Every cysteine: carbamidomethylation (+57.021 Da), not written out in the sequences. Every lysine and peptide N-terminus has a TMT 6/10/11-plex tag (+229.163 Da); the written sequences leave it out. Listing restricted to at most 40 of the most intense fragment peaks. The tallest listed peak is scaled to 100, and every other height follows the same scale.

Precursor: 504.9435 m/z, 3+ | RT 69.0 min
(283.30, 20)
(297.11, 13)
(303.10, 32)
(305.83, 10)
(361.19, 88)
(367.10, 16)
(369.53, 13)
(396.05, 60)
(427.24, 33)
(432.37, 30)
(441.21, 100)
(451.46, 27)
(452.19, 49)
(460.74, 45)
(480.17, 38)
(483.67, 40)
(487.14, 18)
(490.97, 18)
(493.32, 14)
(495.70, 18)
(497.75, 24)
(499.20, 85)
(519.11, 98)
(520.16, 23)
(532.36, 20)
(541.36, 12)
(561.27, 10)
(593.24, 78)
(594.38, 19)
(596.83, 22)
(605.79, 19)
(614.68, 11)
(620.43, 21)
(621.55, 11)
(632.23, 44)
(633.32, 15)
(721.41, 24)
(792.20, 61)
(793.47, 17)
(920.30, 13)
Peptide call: HLLQCLSEQR
Estimated confidence: 0.99
Other candidates: none
PTMs: only the fixed ones | Monoisotopic mass: 1511.8081 Da | Error: +0.4 ppm | Explained intensity: 72% | Bond coverage: 8 of 9 | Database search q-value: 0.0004
Ions assigned:
b3++ 297.11
y2+ 303.10
b4++ 361.19
b1+ 367.10
b5++ 441.21
a2+ 452.19
y7++ 460.74
b2+ 480.17
b6++ 497.75
precursor-H2O+++ 499.20
y4+ 519.11
y4+ iso1 520.16
b7-H2O++ 532.36
b7++ 541.36
b3+ 593.24
b3+ iso1 594.38
b8-H2O++ 596.83
b8++ 605.79
y5+ 632.23
y5+ iso1 633.32
b4+ 721.41
y6+ 792.20
y7+ 920.30

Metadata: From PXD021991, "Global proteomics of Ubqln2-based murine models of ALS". Organisms in this study: Homo sapiens and Mus musculus. The study asks how loss or mutation of the proteasome shuttle UBQLN2, linked to familial ALS/FTD, changes the proteome of mouse neural tissue. This dataset is one TMT10-plex of hippocampus from Ubqln2 knockout and wild-type littermate male mice. It was split into 12 high-pH reversed-phase fractions, each analysed by SPS-MS3. Sample details: material: hippocampus; tmt channels: Ubqln2 knockout and wild type littermates mixed; method: TMT10-plex SPS-MS3, Orbitrap Fusion; fraction: 5. The digesting enzyme was trypsin. Fragmentation method: CID. The fragment scans are low resolution (about ±0.5 m/z).